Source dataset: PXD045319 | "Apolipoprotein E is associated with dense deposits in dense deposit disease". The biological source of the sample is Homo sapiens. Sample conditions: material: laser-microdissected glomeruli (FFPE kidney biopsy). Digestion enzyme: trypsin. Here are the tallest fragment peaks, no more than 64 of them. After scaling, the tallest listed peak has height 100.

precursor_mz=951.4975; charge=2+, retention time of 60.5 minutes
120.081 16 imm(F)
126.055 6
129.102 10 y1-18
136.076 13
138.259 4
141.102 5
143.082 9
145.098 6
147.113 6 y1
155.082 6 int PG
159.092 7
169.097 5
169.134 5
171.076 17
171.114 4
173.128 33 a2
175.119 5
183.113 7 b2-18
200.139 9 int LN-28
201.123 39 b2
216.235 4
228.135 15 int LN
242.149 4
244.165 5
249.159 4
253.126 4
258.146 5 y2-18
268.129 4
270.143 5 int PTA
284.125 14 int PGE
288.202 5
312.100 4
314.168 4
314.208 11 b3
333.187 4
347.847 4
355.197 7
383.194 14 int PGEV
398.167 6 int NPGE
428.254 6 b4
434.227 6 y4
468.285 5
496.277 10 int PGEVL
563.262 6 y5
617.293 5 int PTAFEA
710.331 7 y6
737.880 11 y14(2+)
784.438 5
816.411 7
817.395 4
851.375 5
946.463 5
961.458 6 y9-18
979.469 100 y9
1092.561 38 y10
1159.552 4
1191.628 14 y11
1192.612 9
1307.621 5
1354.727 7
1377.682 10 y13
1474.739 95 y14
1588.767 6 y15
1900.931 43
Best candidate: TVLNPGEVLPTAFEASEK [99%]
Elemental formula: C85H136N20O29 | Calculated monoisotopic mass: 1900.9782 Da | Matched intensity: 68% | Cleavages seen: 11 of 17 | Source protein: Tubulointerstitial nephritis antigen-like (TINAGL1, Q9GZM7) | Protein positions: 195-212 | Taxon: Homo sapiens | Order not fixed by the main ion series: T1-V2, G6-E7, P10-A12, A15-E17